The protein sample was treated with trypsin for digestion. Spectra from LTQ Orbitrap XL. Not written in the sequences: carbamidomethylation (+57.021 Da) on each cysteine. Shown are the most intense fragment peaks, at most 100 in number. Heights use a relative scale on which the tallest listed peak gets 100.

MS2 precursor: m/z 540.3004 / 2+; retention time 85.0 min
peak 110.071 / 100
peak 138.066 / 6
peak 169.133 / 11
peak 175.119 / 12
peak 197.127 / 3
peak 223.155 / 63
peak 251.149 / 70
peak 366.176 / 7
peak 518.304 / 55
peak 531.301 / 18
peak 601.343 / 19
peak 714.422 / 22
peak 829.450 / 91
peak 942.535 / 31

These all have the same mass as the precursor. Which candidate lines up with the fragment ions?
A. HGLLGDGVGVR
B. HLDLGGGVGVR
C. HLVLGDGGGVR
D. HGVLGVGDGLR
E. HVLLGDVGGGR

Option B: HLDLGGGVGVR.

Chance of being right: 99%
Fragment matches:
immonium H 110.071
y(1) 175.119
a(2) 223.155
b(2) 251.149
b(3) 366.176
y(7) 601.343
y(8) 714.422
y(9) 829.450
y(10) 942.535